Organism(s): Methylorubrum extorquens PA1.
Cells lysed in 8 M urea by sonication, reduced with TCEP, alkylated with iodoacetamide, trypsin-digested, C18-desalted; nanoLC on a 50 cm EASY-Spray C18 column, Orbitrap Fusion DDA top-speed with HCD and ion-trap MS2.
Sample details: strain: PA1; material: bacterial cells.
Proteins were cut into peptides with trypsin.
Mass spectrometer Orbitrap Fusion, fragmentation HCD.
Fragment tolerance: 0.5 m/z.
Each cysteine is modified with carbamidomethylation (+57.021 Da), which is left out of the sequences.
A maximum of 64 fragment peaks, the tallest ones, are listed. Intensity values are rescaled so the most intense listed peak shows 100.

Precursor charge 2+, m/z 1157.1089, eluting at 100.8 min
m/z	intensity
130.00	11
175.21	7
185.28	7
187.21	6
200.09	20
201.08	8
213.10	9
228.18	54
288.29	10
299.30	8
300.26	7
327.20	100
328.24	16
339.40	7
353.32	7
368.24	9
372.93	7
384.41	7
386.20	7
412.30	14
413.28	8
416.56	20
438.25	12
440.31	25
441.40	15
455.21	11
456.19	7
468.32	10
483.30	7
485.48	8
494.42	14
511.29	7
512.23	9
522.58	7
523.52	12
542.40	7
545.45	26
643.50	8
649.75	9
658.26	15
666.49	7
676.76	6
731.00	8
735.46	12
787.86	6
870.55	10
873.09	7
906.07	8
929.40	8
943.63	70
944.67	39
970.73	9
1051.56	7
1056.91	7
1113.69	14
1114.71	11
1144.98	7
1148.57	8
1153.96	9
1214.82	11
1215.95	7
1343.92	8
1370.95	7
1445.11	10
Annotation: y_1 = 175.21, y_2 = 288.29, y_4 = 416.56, y_5 = 545.45, y_6 = 658.26, y_9 = 943.63, y_10 = 1056.91, y_11 = 1113.69, y_12 = 1214.82, y_13 = 1343.92, b_2 = 228.18, b_3 = 327.20, b_4 = 440.31, b_5 = 511.29, b_9 = 970.73, b_13 = 1370.95, b_5-NH3 = 494.42, b_7-NH3 = 666.49, a_2 = 200.09, a_3 = 299.30, a_4 = 412.30, a_5 = 483.30, y_9 isotope = 944.67, y_11 isotope = 1114.71, y_12 isotope = 1215.95
Proposed peptide: NLVLAGDWTETGLPSTIEGAIR
Confidence in the match: 0.99
Modified residues: none | Elemental formula: C102H165N27O34 | Calculated monoisotopic mass: 2312.2012 Da | Mass error: +0.9 ppm | Intensity explained: 60% | Bond coverage: 14 of 21 | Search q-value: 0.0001 | Stretches of unproven order: N1-L2, G6-T9, P14-T16, G19-A20